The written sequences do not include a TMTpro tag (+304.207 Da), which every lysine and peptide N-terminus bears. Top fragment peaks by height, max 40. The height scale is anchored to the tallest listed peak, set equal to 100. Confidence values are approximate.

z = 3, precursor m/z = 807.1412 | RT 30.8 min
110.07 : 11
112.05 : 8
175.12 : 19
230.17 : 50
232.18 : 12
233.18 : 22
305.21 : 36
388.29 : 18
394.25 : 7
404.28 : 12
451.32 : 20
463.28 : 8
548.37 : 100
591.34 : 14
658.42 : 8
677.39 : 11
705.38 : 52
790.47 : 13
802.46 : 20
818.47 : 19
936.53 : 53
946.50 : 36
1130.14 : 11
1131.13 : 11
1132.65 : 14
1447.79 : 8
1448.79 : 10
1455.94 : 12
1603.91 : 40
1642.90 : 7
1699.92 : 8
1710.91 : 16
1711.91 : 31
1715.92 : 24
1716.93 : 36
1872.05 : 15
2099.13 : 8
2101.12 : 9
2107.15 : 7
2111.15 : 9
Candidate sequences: {"SQRYESLKGVDPK": "toss-up"}
Neutral mass: 2418.402 Da
Peak labels: y2 548.37, b11^2 936.53, whole tag 305.21, y1 451.32, y5-NH3 802.46, b11 1872.05

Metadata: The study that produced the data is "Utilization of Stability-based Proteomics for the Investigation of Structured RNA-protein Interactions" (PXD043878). Species: Homo sapiens. Experimental condition: strain: LNCaP; material: nuclear lysate. Peptides were produced with trypsin as the protease. Acquisition: HCD on Orbitrap Exploris 480.